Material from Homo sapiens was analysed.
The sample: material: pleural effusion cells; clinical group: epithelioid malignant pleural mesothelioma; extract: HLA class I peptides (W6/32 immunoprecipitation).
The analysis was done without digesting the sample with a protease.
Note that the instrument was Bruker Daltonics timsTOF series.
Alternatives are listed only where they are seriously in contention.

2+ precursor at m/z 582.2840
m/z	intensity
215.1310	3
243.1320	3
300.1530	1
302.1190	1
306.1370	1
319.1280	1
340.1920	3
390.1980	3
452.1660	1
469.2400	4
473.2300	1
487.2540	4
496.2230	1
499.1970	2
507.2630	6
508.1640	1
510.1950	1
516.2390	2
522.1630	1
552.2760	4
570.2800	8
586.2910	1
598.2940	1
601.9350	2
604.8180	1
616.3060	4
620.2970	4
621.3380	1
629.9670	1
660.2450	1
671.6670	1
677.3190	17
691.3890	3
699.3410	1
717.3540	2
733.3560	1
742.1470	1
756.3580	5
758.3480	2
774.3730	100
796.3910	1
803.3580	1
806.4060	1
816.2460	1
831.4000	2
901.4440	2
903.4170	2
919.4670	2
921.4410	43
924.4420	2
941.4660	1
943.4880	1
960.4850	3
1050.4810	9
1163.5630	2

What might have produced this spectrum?
- IEFPGGKETW, probability 99%

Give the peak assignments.
243.1320 → b(2)
340.1920 → internal PGGK
390.1980 → b(3)
469.2400 → b(4)-H2O
487.2540 → b(4)
570.2800 → internal PGGKET
620.2970 → y(5)
677.3190 → y(6)
756.3580 → y(7)-H2O
774.3730 → y(7)
903.4170 → y(8)-H2O
921.4410 → y(8)
941.4660 → b(9)-H2O
1050.4810 → y(9)
1163.5630 → p

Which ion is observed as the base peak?
Ion: y(7). m/z: 774.3730. Corresponds to the last 7 residues (PGGKETW), charge 1+.